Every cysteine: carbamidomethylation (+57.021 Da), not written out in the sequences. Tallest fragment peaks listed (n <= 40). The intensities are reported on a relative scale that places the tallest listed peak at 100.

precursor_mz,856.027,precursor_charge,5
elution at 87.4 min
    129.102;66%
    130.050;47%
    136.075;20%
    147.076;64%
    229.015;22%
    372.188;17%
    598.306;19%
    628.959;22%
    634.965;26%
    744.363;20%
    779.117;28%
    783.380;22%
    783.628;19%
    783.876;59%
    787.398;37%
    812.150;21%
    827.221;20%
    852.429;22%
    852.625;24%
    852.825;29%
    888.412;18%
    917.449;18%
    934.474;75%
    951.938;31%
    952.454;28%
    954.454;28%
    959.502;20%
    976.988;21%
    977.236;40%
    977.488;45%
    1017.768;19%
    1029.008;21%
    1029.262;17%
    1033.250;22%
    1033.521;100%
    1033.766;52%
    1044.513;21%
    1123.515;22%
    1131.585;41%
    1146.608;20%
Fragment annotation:
* 147.076 = y1 +Q
* 372.188 = y3 +PQ
* 787.398 = y7
* 934.474 = y8 +F
* 1146.608 = y10 +IV
* 959.502 = y16++
* 954.454 = b9
* 598.306 = b11++ +LK
* 951.938 = b17++
* 634.965 = b17+++
* 1123.515 = b20++ +LDD
* 130.050 = y1-NH3
* 917.449 = y8-NH3
* 852.429 = precursor-H2O^5
* 852.625 = precursor-NH3^5
* 136.075 = Imm-Y
* 852.825 = precursor-NH3^5 iso1
Best candidate: KACVVHGSDLKDM(+15.99)TSEQLDDILKYHTEIVFARTSPQQ
Est. probability: 90%
Share of listed intensity explained: 41%; Protein match: Sodium/potassium-transporting ATPase subunit alpha-1 (ATP1A1, P05023); Species: Homo sapiens; Neutral mass: 4275.099 Da; Order not fixed by the main ion series: K1-D9, L10-K11, D12-Q17, L18-D20, L22-E27, I28-V29, A31-S34, P35-Q36

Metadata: The sample analysed here came from Homo sapiens. Sample conditions: material: frontal cortex; clinical group: Alzheimer's disease. Enzymatic digestion was performed using Lys-N. The instrument in this experiment was Orbitrap Eclipse; ions were fragmented by HCD.